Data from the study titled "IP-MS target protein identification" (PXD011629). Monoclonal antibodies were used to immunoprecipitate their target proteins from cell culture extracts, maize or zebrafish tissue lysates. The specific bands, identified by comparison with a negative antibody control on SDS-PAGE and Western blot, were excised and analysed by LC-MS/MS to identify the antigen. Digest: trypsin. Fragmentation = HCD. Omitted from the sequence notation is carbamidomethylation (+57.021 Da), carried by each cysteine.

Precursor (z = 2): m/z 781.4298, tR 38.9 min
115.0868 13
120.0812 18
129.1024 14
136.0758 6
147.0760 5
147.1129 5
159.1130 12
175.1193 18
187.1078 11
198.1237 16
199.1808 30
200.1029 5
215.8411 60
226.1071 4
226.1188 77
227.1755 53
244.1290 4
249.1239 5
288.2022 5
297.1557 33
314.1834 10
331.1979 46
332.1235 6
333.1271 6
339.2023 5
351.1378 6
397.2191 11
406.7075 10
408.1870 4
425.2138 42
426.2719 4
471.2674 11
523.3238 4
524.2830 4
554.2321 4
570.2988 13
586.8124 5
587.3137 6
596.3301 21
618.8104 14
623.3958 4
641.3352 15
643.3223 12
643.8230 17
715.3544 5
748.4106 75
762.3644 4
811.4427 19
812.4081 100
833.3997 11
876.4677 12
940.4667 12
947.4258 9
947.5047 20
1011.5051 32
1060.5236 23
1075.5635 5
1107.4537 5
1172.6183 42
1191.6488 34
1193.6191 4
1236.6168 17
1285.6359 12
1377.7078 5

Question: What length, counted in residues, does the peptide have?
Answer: Length: 14 residues.

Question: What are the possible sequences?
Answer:
  LLVPQAQPPM[+15.9949]PAQR [0.99]

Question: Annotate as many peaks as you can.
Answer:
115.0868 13 ?
120.0812 18 ?
129.1024 14 ?
136.0758 6 ?
147.0760 5 ?
147.1129 5 ?
159.1130 12 ?
175.1193 18 y1
187.1078 11 ?
198.1237 16 ?
199.1808 30 a2
200.1029 5 ?
215.8411 60 ?
226.1071 4 ?
226.1188 77 ?
227.1755 53 b2
244.1290 4 ?
249.1239 5 ?
288.2022 5 ?
297.1557 33 internal PQA
314.1834 10 ?
331.1979 46 ?
332.1235 6 ?
333.1271 6 ?
339.2023 5 ?
351.1378 6 ?
397.2191 11 ?
406.7075 10 y7²⁺
408.1870 4 ?
425.2138 42 internal PQAQ
426.2719 4 ?
471.2674 11 y4
523.3238 4 ?
524.2830 4 ?
554.2321 4 ?
570.2988 13 ?
586.8124 5 y11-CH4SO²⁺
587.3137 6 y11-CH4SO²⁺ 13C
596.3301 21 ?
618.8104 14 y11²⁺
623.3958 4 ?
641.3352 15 ?
643.3223 12 ?
643.8230 17 ?
715.3544 5 y6
748.4106 75 y7-CH4SO
762.3644 4 ?
811.4427 19 ?
812.4081 100 y7
833.3997 11 ?
876.4677 12 y8-CH4SO
940.4667 12 y8
947.4258 9 ?
947.5047 20 y9-CH4SO
1011.5051 32 y9
1060.5236 23 ?
1075.5635 5 y10-CH4SO
1107.4537 5 ?
1172.6183 42 y11-CH4SO
1191.6488 34 ?
1193.6191 4 ?
1236.6168 17 y11
1285.6359 12 ?
1377.7078 5 ?

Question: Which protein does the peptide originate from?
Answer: SWI/SNF-related matrix-associated actin-dependent regulator of chromatin subfamily D member 2 (SMARCD2, Q92925, Homo sapiens), residues 119 to 132.

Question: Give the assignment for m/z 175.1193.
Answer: m/z 175.1193 is y1: the last residue (R), charge 1+.

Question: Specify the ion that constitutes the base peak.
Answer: m/z: 812.4081 | Ion: y7 | Description: the last 7 residues (PPMPAQR), charge 1+

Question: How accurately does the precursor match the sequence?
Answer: Computed m/z 781.4296, giving +0.3 ppm error.